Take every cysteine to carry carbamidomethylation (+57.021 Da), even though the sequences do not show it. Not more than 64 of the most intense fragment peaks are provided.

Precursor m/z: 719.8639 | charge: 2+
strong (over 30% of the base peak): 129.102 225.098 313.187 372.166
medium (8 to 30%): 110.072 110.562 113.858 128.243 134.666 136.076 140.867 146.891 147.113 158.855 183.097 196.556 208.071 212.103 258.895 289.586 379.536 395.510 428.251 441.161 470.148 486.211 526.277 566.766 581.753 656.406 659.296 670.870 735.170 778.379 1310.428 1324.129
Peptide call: SHFNPNWKPSKP (highly likely)
Formula: C67H95N19O17
Calculated mass: 1437.7153 Da
Error: -1.4 ppm
Bond coverage: 4 of 11
Protein match: Homogentisate 1,2-dioxygenase (HGD, A0A671WMF0)
Position in protein: 442-453
Measured neutral mass: 1437.713 Da
Stretches of unproven order: S1-H2, P5-K8, P9-P12
Matched peaks: 225.098 is b2, 372.166 is b3, 313.187 is y3-18, 486.211 is b4, 428.251 is y4, 526.277 is PNWK internal, 110.072 is Imm-H

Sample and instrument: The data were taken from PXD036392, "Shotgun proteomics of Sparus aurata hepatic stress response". The material is from Sparus aurata. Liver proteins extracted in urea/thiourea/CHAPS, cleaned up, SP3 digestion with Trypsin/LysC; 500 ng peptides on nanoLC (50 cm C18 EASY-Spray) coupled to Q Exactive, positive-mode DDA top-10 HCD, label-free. The sample: material: liver; trial: overcrowding; time: 54 days. Protein cleavage by trypsin. Note that the instrument was Q Exactive.